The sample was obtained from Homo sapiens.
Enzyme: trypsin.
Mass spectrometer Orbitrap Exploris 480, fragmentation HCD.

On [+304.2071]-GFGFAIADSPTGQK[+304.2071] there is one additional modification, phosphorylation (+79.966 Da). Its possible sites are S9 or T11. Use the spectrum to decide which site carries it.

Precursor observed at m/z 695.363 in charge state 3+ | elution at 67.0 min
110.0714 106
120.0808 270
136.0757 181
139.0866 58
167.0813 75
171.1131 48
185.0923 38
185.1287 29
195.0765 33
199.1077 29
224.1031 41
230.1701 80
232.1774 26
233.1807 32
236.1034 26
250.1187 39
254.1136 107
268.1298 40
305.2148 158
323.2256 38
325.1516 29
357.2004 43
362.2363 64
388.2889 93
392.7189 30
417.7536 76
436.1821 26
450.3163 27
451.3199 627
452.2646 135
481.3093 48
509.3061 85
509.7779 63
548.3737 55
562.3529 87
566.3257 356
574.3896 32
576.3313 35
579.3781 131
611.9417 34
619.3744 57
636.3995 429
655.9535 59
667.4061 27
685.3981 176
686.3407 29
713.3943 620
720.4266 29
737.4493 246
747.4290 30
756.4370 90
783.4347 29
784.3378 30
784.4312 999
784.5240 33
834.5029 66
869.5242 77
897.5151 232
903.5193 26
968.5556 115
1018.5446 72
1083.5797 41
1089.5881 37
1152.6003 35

The ions y5++ at 417.7536, y4+ at 737.4493 and y5+ at 834.5029 fit S9 and not T11. S9 is the site: [+304.2071]-GFGFAIADS[+79.9663]PTGQK[+304.2071].

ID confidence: 99%
Assignments: 120.0808: imm F, 171.1131: int PT-CO, 185.1287: int AI, 199.1077: int PT, 305.2148: tag ion, 362.2363: b1+, 417.7536: y5++, 451.3199: y1+, 452.2646: y6-H3PO4++, 481.3093: a2+, 509.3061: b2+, 509.7779: y7-H3PO4++, 562.3529: y2-NH3+, 566.3257: b3+, 579.3781: y2+, 619.3744: y3-NH3+, 636.3995: y3+, 685.3981: a4+, 686.3407: y10++, 713.3943: b4+, 720.4266: y4-NH3+, 737.4493: y4+, 756.4370: a5+, 784.4312: b5+, 834.5029: y5+, 869.5242: a6+, 897.5151: b6+, 903.5193: y6-H3PO4+, 968.5556: b7+, 1018.5446: y7-H3PO4+, 1083.5797: b8+, 1089.5881: y8-H3PO4+, 1152.6003: b9-H3PO4+